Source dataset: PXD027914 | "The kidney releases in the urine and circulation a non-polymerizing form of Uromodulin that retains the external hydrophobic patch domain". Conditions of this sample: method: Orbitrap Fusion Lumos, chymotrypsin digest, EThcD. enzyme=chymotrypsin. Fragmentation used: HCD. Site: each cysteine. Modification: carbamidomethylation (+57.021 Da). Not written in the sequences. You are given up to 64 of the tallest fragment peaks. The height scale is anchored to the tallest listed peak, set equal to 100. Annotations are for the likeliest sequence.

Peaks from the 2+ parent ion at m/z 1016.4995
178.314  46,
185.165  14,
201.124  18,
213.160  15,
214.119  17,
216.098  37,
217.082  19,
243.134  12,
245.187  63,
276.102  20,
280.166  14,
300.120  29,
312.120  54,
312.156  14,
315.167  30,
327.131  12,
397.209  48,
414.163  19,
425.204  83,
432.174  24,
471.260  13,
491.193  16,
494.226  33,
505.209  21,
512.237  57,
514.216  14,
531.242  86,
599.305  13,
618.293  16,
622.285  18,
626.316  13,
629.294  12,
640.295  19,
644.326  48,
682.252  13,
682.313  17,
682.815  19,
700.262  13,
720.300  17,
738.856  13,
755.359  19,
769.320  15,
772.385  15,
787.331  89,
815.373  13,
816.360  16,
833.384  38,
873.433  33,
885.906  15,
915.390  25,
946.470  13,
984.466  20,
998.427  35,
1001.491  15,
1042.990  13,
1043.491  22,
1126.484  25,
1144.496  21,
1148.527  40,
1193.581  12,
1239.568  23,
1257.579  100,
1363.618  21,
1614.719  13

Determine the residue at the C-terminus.
Leucine or isoleucine, i.e. L/I.

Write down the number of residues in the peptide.
It has 18 residues.

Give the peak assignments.
y2 +IL (245.19), b3 +[Gln->pyro-Glu]-QAE (312.12), b4 +L (425.20), b5 +S (512.24), b6 +Q (640.30), b7 +M[Oxidation] (787.33), b8 +Q (915.39), b10 +TQ (1144.50), b11 +I (1257.58), b5-H2O (494.23), b6-H2O (622.29), b7-H2O (769.32), b9-H2O (998.43), b10-H2O (1126.48), b11-CH4SO (1193.58), b11-H2O (1239.57), a4 (397.21), int TNV (315.17), int SETN (432.17), int QTQI (471.26), int SQM[Oxidation]Q (491.19), int QM[Oxidation]QT (505.21)

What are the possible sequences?
[Gln->pyro-Glu]-QAELSQM[Oxidation]QTQISETNVIL
Match probability: 99%
Not ruled out: nothing close